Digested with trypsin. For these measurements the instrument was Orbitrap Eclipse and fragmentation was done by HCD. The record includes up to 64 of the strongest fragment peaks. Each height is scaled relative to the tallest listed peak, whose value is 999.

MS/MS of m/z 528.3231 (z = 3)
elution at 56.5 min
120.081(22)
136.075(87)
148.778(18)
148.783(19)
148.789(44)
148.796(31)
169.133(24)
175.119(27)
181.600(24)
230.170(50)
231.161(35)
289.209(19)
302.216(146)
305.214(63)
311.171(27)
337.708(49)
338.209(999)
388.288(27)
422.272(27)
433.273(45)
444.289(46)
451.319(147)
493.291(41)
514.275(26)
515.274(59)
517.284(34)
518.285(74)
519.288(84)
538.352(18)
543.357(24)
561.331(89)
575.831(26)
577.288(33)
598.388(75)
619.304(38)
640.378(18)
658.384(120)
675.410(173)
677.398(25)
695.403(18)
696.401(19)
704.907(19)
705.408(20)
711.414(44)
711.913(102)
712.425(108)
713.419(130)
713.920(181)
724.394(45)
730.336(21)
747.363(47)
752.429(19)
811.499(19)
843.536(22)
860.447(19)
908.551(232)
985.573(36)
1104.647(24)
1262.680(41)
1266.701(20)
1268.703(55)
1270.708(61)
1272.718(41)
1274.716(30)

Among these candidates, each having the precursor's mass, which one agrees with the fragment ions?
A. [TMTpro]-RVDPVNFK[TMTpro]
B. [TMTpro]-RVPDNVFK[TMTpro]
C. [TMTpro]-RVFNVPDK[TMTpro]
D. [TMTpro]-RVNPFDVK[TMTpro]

A

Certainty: confident, 99%
Fragment assignments:
y1: 451.319
y2: 598.388
y3: 712.425
y4: 811.499
y5: 908.551
b1++: 231.161
b3: 675.410
b3++: 338.209
b6: 985.573
b6++: 493.291
y3-NH3: 695.403
b2-NH3: 543.357
b3-NH3: 658.384
int. PVN: 311.171
imm(F): 120.081
intact tag: 305.214